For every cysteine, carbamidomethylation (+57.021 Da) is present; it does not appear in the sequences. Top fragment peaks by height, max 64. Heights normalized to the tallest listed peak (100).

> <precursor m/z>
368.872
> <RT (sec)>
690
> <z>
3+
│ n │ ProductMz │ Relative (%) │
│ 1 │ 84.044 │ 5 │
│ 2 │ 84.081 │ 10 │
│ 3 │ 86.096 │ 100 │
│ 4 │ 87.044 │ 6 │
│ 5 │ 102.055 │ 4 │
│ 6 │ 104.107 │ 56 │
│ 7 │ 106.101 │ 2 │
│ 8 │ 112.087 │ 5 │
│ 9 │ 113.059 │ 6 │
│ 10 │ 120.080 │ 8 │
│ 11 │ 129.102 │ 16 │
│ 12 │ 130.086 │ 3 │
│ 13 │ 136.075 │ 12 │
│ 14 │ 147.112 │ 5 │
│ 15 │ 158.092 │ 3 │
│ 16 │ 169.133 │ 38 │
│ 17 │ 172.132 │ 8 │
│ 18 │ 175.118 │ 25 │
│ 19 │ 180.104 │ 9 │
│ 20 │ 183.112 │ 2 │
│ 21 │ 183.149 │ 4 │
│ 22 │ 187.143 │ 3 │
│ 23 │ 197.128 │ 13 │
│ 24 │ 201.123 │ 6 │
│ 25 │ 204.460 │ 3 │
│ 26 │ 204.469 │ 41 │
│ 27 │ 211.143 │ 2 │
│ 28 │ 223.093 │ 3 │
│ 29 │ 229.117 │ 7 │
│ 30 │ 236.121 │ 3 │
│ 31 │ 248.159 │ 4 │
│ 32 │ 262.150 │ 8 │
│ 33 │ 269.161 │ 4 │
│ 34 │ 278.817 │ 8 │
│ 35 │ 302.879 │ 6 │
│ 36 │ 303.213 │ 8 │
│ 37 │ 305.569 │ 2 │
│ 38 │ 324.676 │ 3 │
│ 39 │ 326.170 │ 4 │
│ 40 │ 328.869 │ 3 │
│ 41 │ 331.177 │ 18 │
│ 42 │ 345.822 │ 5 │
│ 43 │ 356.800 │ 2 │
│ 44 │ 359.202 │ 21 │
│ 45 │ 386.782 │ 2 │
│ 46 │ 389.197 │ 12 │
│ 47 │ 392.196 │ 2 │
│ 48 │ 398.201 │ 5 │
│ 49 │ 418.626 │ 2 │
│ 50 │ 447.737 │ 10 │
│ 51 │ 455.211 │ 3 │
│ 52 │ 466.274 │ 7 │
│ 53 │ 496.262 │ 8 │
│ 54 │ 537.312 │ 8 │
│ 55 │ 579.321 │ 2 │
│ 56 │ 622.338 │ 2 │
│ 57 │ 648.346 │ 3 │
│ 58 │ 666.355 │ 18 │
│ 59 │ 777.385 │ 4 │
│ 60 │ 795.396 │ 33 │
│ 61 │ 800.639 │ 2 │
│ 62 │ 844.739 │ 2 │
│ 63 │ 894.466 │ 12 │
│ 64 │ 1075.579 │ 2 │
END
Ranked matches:
1) LPVEEAYKR	99%
Mods: none
Molecular formula: C50H81N13O15
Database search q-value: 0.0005
Source protein: Desmoplakin (Dsp, E9Q557)
Position in protein: 2322-2330
Organism: Mus musculus
Order not fixed by the main ion series: none
Peaks accounted for:
mz,ion
84.044,immonium E-H2O
84.081,immonium K-NH3
86.096,immonium L/I
102.055,immonium E
112.087,immonium R-NH3
136.075,immonium Y
158.092,y1-NH3
169.133,internal PV-CO
175.118,y1
183.149,a2
197.128,internal PV
201.123,internal VE-CO
211.143,b2
229.117,internal VE
269.161,y4²⁺
303.213,y2
324.676,y5-H2O²⁺
326.170,internal PVE
331.177,y8³⁺
389.197,y6-H2O²⁺
398.201,y6²⁺
447.737,y7²⁺
455.211,internal PVEE
466.274,y3
496.262,y8²⁺
537.312,y4
648.346,y5-H2O
666.355,y5
777.385,y6-H2O
795.396,y6
894.466,y7

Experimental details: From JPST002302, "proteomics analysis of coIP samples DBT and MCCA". This sample is of Mus musculus origin. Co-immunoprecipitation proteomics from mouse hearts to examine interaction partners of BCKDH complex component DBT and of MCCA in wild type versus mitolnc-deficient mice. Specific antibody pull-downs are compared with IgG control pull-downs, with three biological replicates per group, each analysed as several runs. The sample: genotype: wild type; treatment: anti-DBT antibody pull-down. The proteins were cleaved with trypsin. The instrument in this experiment was Q Exactive; ions were fragmented by HCD.